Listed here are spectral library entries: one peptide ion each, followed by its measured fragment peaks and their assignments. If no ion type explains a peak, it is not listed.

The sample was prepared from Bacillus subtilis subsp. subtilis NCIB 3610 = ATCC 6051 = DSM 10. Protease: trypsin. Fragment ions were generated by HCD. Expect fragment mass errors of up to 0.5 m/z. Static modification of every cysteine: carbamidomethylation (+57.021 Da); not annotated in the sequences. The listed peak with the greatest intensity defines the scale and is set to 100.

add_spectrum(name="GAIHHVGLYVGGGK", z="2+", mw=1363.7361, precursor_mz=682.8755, ms2=[(204.2, 26, "y2"), (244.1, 14, "y3-NH3"), (261.2, 40, "y3"), (318.2, 100, "y4"), (351.2, 45, "a4"), (379.2, 63, "b4"), (417.2, 43, "y5"), (488.3, 31, "a5"), (493.9, 30, "y10^2+"), (498.2, 6, "b5-H2O"), (516.2, 47, "b5"), (517.2, 9, "b5 isotope"), (562.4, 52, "y11^2+"), (580.2, 27, "y6"), (581.2, 6, "y6 isotope"), (587.2, 14, "a6"), (615.3, 28, "b6"), (616.3, 9, "b6 isotope"), (618.9, 9, "y12^2+"), (672.2, 18, "b7"), (693.2, 10, "y7"), (750.6, 77, "y8"), (785.3, 22, "b8"), (786.3, 9, "b8 isotope"), (849.4, 62, "y9"), (850.4, 19, "y9 isotope"), (920.5, 7, "a9"), (948.5, 21, "b9"), (968.5, 7, "y10-H2O"), (986.4, 58, "y10"), (987.4, 22, "y10 isotope"), (1047.7, 18, "b10"), (1123.6, 14, "y11")])
Probability: 99%

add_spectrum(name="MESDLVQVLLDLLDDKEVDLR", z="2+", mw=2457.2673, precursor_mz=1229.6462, ms2=[(261.1, 17, "b2"), (270.1, 10, "y2-H2O"), (288.2, 100, "y2"), (403.0, 9, "y3"), (463.1, 17, "b4"), (502.3, 12, "y4"), (548.1, 11, "a5"), (576.1, 23, "b5"), (675.3, 18, "b6"), (803.3, 21, "b7"), (874.4, 14, "y7"), (884.2, 7, "b8-H2O"), (902.4, 8, "b8"), (989.4, 20, "y8")])
Probability: 99%

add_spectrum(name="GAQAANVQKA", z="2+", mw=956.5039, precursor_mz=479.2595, ms2=[(201.1, 18, "y2-NH3"), (218.2, 75, "y2"), (240.0, 36, "b3-NH3"), (257.1, 100, "b3"), (328.1, 63, "b4 or y3-H2O"), (346.1, 30, "y3"), (399.1, 27, "b5"), (445.1, 43, "y4"), (559.2, 24, "y5"), (595.1, 23, "b7-NH3"), (630.2, 30, "y6"), (701.3, 36, "y7")])
Probability: 99%

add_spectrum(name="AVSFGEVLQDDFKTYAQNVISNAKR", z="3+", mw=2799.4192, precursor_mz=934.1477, ms2=[(240.1, 26, "b3-H2O"), (258.2, 47, "b3"), (444.2, 29, "b5-H2O"), (488.1, 16, "y4"), (515.3, 19, "y9^2+"), (573.2, 23, "b6-H2O"), (575.3, 43, "y5"), (576.1, 16, "y5 isotope"), (688.2, 59, "y6"), (689.3, 34, "y6 isotope"), (787.5, 37, "y7"), (803.3, 17, "b8"), (820.4, 20, "y14^2+"), (901.5, 31, "y8"), (999.6, 23, "y17^2+"), (1029.5, 35, "y9"), (1056.5, 70, "y18^2+"), (1057.2, 21, "b19^2+"), (1100.6, 39, "y10"), (1105.7, 23, "y19^2+"), (1198.8, 100, "y21^2+")])
Probability: 99%

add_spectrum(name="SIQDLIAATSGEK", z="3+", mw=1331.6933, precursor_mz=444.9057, ms2=[(201.2, 34, "b2"), (329.2, 19, "b3"), (332.1, 21, "y7^2+"), (333.2, 18, "y3"), (402.2, 21, "y4-H2O"), (420.2, 43, "y4"), (427.2, 53, "b4-NH3"), (521.2, 45, "y5"), (522.1, 18, "y5 isotope"), (557.2, 44, "b5"), (558.2, 18, "b5 isotope"), (592.2, 54, "y6"), (663.2, 100, "y7")])
Probability: 99%